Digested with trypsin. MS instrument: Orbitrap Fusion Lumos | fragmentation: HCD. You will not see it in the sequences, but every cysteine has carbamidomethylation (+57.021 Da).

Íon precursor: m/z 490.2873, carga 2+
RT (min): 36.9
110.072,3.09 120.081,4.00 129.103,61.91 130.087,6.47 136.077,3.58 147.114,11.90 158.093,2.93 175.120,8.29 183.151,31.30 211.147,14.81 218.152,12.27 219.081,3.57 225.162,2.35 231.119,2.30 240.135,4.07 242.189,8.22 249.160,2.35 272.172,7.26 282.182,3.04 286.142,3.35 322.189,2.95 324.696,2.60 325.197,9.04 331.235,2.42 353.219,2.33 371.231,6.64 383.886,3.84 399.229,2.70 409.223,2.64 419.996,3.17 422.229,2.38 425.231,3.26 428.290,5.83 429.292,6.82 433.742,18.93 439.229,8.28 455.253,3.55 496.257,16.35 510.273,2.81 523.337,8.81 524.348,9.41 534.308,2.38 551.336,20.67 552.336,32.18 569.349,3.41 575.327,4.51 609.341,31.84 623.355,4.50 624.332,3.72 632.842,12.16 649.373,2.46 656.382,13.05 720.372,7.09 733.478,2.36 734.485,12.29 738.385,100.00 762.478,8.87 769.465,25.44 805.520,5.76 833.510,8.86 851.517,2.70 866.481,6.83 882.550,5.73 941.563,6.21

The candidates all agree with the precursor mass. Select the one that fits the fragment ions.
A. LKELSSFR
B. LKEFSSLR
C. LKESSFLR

Answer: A

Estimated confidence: firm, 99%
Labelled peaks:
120.081	imm(F)
158.093	y1-17
175.120	y1
225.162	b2-17
242.189	b2
322.189	y2
353.219	b3-18
371.231	b3
409.223	y3
425.231	y7-17^2+
433.742	y7^2+
496.257	y4
609.341	y5
720.372	y6-18
738.385	y6
866.481	y7